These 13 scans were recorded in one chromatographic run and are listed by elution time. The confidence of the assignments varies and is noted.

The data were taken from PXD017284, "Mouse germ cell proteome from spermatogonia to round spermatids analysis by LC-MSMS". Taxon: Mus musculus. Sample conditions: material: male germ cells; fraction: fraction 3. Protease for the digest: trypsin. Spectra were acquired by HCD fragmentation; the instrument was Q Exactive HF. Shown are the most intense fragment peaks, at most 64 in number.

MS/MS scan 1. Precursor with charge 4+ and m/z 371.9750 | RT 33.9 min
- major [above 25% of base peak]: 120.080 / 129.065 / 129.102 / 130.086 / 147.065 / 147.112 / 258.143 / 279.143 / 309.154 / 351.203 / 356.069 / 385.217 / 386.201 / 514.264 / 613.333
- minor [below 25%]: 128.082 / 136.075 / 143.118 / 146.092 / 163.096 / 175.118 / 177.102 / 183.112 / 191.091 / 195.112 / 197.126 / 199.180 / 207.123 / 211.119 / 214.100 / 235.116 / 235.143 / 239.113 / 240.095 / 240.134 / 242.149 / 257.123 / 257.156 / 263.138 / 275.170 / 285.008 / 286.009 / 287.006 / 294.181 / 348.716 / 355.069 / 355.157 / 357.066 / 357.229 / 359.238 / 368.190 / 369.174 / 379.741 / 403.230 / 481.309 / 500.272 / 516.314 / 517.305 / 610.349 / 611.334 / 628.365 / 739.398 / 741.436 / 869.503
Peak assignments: {"129.102": "y1-H2O", "130.086": "y1-NH3", "147.112": "y1", "258.143": "y2-NH3", "275.170": "y2", "385.217": "y3-H2O", "386.201": "y3-NH3", "403.230": "y3", "481.309": "b4-H2O", "500.272": "internal-LKEE", "516.314": "y4", "610.349": "b5-H2O", "611.334": "b5-NH3", "613.333": "y10-NH3 2+", "628.365": "b5", "741.436": "b6", "869.503": "b7"}
Candidate: KLKEEIQVLQQK with an M+1 precursor - high
Elemental formula: C66H118N18O20

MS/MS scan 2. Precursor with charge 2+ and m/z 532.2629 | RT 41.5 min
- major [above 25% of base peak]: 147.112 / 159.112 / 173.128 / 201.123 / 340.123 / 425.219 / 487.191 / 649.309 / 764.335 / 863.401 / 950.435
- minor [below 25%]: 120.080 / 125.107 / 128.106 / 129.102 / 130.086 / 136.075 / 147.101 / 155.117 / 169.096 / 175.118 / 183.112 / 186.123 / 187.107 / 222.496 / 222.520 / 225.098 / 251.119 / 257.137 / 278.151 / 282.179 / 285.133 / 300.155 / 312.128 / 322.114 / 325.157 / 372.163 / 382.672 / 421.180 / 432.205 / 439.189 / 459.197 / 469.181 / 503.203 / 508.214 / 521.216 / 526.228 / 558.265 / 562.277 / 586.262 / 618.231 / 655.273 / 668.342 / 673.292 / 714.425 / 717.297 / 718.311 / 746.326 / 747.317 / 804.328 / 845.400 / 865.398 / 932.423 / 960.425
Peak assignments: {"120.080": "imm(F)", "129.102": "y1-H2O", "130.086": "y1-NH3", "147.112": "y1", "159.112": "internal-SV-CO", "169.096": "internal-SV-H2O", "173.128": "a2", "183.112": "b2-H2O", "187.107": "internal-SV", "201.123": "b2", "225.098": "internal-SH", "257.137": "internal-HF-CO", "278.151": "y2", "282.179": "b3-H2O", "285.133": "internal-HF", "322.114": "internal-N(deam)SH-H2O", "325.157": "y5 2+", "340.123": "internal-N(deam)SH", "372.163": "internal-SHF", "382.672": "y6 2+", "425.219": "y3", "432.205": "y7 2+", "439.189": "internal-VN(deam)SH", "487.191": "internal-N(deam)SHF", "503.203": "internal-SHFM", "562.277": "y4", "649.309": "y5", "746.326": "y6-H2O", "764.335": "y6", "845.400": "y7-H2O", "863.401": "y7", "932.423": "y8-H2O", "950.435": "y8"}
Candidate: LSVN(deam)SHFMK - high
Elemental formula: C47H74N12O14S

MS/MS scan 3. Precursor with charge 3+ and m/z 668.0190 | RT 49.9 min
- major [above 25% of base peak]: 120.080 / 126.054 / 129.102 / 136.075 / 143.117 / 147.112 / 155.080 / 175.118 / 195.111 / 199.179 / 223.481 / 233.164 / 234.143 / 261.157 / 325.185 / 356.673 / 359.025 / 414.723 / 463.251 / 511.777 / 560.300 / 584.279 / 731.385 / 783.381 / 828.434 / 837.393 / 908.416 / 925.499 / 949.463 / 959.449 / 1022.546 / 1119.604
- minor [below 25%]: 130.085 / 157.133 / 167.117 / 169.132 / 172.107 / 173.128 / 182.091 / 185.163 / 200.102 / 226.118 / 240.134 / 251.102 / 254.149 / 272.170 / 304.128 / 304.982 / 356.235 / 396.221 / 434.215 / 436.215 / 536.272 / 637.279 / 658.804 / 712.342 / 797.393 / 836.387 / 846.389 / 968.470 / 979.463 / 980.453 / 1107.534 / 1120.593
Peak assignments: {"129.102": "y1-H2O", "130.085": "y1-NH3", "147.112": "y1", "226.118": "internal-AGP", "234.143": "y2", "254.149": "internal-GPV", "325.185": "internal-PVQ", "396.221": "internal-PVQA", "414.723": "y8 2+", "463.251": "y9 2+", "511.777": "y10 2+", "560.300": "y11 2+", "584.279": "b6", "712.342": "b7", "731.385": "y7", "783.381": "b8", "828.434": "y8", "925.499": "y9", "1022.546": "y10", "1119.604": "y11"}
Candidate: MQAGPVQAVPPPPPVATESK with an M+1 precursor - high
Elemental formula: C89H145N23O27S

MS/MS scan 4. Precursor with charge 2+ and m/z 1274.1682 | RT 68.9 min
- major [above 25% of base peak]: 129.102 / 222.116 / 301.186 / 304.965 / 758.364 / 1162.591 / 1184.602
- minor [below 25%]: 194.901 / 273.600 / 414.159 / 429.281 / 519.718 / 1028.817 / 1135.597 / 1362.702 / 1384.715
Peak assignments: {"129.102": "y1-H2O", "301.186": "y3", "429.281": "y4", "758.364": "b7", "1162.591": "y11", "1184.602": "b11", "1362.702": "y13", "1384.715": "b13"}
Candidate: KAELNSDVDVISLPSSSDFIKPGK with an M+1 precursor - low

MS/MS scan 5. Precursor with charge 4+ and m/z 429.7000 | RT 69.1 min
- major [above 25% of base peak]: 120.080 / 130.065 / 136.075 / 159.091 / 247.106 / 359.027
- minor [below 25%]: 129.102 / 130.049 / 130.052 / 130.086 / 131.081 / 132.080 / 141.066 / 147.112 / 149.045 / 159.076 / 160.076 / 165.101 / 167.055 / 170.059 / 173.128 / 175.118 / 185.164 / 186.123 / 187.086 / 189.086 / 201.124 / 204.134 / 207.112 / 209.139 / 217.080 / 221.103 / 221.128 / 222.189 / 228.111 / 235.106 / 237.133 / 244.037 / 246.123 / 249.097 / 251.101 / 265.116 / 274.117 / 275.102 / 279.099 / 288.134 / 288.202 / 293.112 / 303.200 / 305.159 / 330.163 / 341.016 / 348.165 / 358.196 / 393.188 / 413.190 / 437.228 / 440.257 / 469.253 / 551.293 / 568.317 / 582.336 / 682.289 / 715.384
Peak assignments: {"120.080": "imm(F)", "129.102": "y1-H2O", "130.086": "y1-NH3", "131.081": "internal-GT-CO", "136.075": "imm(Y)", "141.066": "internal-GT-H2O", "147.112": "y1", "159.076": "internal-GT", "159.091": "imm(W)", "186.123": "y2-H2O", "204.134": "y2", "207.112": "internal-FS-CO", "209.139": "internal-HV-CO", "235.106": "internal-FS", "237.133": "internal-HV", "246.123": "internal-SW-CO", "265.116": "a2", "274.117": "internal-SW", "275.102": "b2-H2O", "293.112": "b2", "303.200": "y3", "358.196": "y6 2+", "413.190": "internal-FQH", "437.228": "y8 2+", "440.257": "y4", "551.293": "y5-NH3", "568.317": "y5", "715.384": "y6"}
Candidate: EYFSWEGTFQHVGK with an M+1 precursor - high
Elemental formula: C81H107N19O23

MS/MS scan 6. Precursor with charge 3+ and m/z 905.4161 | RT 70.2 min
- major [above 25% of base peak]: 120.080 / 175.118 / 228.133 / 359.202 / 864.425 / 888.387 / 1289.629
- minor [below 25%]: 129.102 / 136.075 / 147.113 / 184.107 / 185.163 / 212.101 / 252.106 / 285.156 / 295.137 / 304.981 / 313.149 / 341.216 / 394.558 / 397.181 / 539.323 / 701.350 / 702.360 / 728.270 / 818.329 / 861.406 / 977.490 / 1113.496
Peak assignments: {"120.080": "imm(F)", "136.075": "imm(Y)", "175.118": "y1", "184.107": "internal-PN-CO", "212.101": "internal-PN", "228.133": "b3", "285.156": "y5-H2O 2+", "295.137": "internal-TPN-H2O", "313.149": "internal-TPN", "359.202": "y3", "397.181": "internal-PNAN", "701.350": "y6", "702.360": "y12 2+", "864.425": "y7", "977.490": "y8", "1289.629": "y11"}
Candidate: GAVFEGC(cam)GM(ox)TPNANPSQIYNIDPSR with an M+3 precursor - medium

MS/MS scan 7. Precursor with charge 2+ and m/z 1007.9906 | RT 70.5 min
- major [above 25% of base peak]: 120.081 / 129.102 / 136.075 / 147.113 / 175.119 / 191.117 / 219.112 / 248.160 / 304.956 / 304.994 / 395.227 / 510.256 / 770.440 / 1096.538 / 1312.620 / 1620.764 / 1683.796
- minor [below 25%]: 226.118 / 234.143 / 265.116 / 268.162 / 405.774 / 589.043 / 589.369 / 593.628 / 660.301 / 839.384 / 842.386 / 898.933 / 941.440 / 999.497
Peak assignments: {"120.081": "imm(F)", "129.102": "y1-H2O", "147.113": "y1", "191.117": "a2", "219.112": "b2", "248.160": "y2", "395.227": "y3", "660.301": "y5", "842.386": "y15 2+", "898.933": "y16 2+", "999.497": "prec-NH3 2+", "1096.538": "y9", "1312.620": "y11", "1620.764": "b15", "1683.796": "y15"}
Candidate: FAIGSQVSEHSIVQDFTK with a sodium ion in place of a proton (+21.982 Da); the site is not settled - low

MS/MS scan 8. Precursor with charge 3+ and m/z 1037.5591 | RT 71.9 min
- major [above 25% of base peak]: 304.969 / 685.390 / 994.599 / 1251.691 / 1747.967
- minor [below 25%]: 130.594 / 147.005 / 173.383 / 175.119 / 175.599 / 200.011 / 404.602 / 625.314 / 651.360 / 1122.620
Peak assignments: {"175.119": "y1", "625.314": "internal-PPTSIE", "651.360": "b6", "685.390": "y6", "994.599": "y9", "1251.691": "y11"}
Candidate: TPEPLISTGPELQPPTSIEQPVIPKPTSR with an M+1 precursor - low

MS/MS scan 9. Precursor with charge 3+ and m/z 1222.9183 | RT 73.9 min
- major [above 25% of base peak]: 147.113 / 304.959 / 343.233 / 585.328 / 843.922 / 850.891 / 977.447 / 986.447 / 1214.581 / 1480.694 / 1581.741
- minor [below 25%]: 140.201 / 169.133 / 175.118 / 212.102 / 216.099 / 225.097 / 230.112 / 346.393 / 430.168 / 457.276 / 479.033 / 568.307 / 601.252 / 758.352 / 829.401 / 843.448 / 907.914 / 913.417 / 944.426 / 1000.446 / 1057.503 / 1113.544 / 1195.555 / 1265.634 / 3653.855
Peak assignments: {"147.113": "y1", "212.102": "b3-H2O", "225.097": "internal-HS", "230.112": "b3", "343.233": "y3", "430.168": "b5-H2O", "457.276": "y4", "568.307": "y5-NH3", "585.328": "y5", "758.352": "b8-H2O", "829.401": "y7", "850.891": "b16 2+", "913.417": "b9", "944.426": "y8", "977.447": "b19-H2O 2+", "986.447": "b19 2+", "1000.446": "b10", "1057.503": "y9", "1113.544": "b11", "1214.581": "b12", "1480.694": "y14", "1581.741": "y15"}
Candidate: ASAMSSQLHSLTHFSDISALTGGTAHLDEDQNPVK with an M+1 precursor - high
Elemental formula: C155H245N45O56S

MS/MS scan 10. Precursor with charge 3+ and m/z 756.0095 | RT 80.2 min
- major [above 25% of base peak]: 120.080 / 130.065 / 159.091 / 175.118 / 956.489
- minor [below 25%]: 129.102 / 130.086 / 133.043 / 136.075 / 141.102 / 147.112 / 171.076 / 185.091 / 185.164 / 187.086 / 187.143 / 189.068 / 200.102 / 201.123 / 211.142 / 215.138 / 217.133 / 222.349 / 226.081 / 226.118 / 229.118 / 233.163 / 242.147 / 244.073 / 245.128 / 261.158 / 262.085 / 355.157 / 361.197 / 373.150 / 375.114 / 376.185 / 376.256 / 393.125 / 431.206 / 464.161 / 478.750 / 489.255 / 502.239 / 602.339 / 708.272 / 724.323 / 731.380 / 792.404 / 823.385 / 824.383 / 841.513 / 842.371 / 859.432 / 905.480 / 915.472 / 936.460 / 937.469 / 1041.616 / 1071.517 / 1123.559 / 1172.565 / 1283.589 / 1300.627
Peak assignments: {"120.080": "imm(F)", "133.043": "a1", "159.091": "imm(W)", "175.118": "y1", "200.102": "internal-AQ", "226.118": "internal-PQ", "242.147": "internal-LQ", "244.073": "b2-H2O", "245.128": "y3 2+", "262.085": "b2", "355.157": "internal-PQE", "361.197": "y2", "375.114": "b3-H2O", "393.125": "b3", "431.206": "internal-PFW", "464.161": "b4", "478.750": "y7 2+", "489.255": "y3", "502.239": "internal-APFW", "602.339": "y4", "731.380": "y5", "859.432": "y6", "956.489": "y7", "1071.517": "y8", "1172.565": "y9", "1283.589": "y10-NH3", "1300.627": "y10"}
Candidate: C(cam)TMAPFWAQTDPQELQWR with an M+1 precursor - high
Elemental formula: C101H145N27O29S2

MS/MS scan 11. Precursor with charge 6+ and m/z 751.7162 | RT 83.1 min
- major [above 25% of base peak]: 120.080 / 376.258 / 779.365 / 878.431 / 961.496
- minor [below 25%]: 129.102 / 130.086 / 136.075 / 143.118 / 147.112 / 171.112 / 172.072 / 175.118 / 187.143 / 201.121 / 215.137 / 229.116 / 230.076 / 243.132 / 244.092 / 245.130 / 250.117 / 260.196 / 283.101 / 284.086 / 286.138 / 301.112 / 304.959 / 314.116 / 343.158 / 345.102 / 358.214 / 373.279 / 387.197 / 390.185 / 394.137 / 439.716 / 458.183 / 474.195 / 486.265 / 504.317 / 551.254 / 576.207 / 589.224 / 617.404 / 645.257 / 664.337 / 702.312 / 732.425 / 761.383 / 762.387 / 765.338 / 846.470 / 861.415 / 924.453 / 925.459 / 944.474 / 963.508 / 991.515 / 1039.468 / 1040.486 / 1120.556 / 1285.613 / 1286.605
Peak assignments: {"120.080": "imm(F)", "175.118": "y1", "390.185": "y6 2+", "439.716": "y7 2+", "664.337": "y5", "779.365": "y6", "861.415": "y7-NH3", "878.431": "y7", "991.515": "y8"}
Candidate: NLLEMTFEC(cam)QNLGKLTTVQIGHDNSGLLAKWLVDC(cam)VMVR with an M+2 precursor - low; N(deam)LLEMTFEC(cam)QNLGKLTTVQIGHDNSGLLAKWLVDC(cam)VMVR with an M+1 precursor - very low
The extra dalton could be deamidation or an isotope peak.

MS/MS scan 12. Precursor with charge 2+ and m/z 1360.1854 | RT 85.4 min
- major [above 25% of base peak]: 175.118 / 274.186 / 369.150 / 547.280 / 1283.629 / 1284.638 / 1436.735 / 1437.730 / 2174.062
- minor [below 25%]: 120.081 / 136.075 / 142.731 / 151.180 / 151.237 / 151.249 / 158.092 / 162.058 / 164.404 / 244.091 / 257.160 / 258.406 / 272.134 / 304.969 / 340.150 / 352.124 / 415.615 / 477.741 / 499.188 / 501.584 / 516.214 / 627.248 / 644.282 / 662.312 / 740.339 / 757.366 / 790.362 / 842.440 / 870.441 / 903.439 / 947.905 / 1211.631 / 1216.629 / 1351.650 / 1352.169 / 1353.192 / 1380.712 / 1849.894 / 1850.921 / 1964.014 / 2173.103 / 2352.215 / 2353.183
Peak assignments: {"120.081": "imm(F)", "136.075": "imm(Y)", "158.092": "y1-NH3", "175.118": "y1", "244.091": "internal-QD", "257.160": "y2-NH3", "274.186": "y2", "352.124": "b3-NH3", "369.150": "b3", "499.188": "b4-NH3", "516.214": "b4", "547.280": "y5", "627.248": "b5-NH3", "644.282": "b5", "662.312": "y6", "740.339": "b6-NH3", "757.366": "b6", "790.362": "y7", "870.441": "b7", "903.439": "y8", "1216.629": "y11", "1283.629": "b11", "1284.638": "b11 13C", "1351.650": "prec-NH3 2+", "1436.735": "y13", "1437.730": "y13 13C", "1849.894": "y17", "2173.103": "b19"}
Candidate: RN(-nh3)DFQLIGIQDGYLSLLQDSGEVR - medium

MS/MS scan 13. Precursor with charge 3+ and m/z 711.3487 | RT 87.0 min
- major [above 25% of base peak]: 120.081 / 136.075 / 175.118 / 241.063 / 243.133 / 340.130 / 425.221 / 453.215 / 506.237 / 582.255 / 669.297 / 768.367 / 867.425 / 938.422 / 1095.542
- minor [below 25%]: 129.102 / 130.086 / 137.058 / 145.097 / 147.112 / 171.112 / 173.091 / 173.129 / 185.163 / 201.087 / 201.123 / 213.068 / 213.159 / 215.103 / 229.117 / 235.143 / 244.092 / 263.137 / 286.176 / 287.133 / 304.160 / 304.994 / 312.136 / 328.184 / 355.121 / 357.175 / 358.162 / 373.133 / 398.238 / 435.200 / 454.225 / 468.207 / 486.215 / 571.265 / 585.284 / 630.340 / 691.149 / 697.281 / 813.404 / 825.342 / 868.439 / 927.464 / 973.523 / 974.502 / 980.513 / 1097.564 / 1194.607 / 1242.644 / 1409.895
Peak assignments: {"136.075": "imm(Y)", "175.118": "y1", "185.163": "internal-VL-CO", "201.123": "internal-DL-CO", "213.068": "a2", "213.159": "internal-VL", "215.103": "internal-VD", "229.117": "internal-DL", "235.143": "internal-VY-CO", "241.063": "b2", "243.133": "internal-LE", "244.092": "internal-DQ", "263.137": "internal-VY", "287.133": "y2-NH3", "304.160": "y2", "312.136": "a3", "328.184": "internal-LVD", "340.130": "b3", "355.121": "internal-EDQ-H2O", "357.175": "internal-DQL", "373.133": "internal-EDQ", "425.221": "a4", "435.200": "y3", "453.215": "b4", "486.215": "internal-LEDQ", "506.237": "y4", "582.255": "b5", "669.297": "y5", "697.281": "b6", "768.367": "y6", "825.342": "b7", "867.425": "y7", "938.422": "b8", "980.513": "y8", "1095.542": "y9", "1194.607": "y10"}
Candidate: C(pyrocam)PVLEDQLVDLVVYAMER - medium